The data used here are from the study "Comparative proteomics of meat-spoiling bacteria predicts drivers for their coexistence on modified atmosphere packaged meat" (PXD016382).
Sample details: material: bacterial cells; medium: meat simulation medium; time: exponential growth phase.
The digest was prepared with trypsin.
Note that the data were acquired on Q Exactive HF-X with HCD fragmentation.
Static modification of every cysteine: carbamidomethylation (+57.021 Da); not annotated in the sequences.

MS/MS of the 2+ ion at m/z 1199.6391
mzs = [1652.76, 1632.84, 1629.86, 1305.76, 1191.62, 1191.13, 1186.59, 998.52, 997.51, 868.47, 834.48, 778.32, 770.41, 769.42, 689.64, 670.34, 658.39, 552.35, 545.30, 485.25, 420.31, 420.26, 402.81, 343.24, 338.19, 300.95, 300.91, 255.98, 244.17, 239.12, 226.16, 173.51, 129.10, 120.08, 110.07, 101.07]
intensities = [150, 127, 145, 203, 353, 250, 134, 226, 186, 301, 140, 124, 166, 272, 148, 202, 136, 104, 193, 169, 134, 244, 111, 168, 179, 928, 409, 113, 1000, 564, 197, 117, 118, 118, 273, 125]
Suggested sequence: HTVFGQVVEGMDLVDLISDVPK [99%]
PTMs: none; Molecular formula: C107H172N26O34S; Calculated monoisotopic mass: 2397.2250 Da; Error: +16.1 ppm; Source protein: Peptidyl-prolyl cis-trans isomerase (BTBSAS_220004, A0A1D2LSK3); Residues: 156-177; Taxon: Brochothrix thermosphacta
Fragment assignments: {"Imm-Q": 101.07, "Imm-H": 110.07, "Imm-F": 120.08, "y1-H2O": 129.10, "y2-H2O": 226.16, "b2": 239.12, "y2": 244.17, "b3": 338.19, "y3": 343.24, "b4": 485.25, "y5": 545.30, "y6": 658.39, "b6": 670.34, "b7": 769.42, "b8": 868.47, "b9": 997.51, "prec-NH3++": 1191.13, "y15": 1629.86}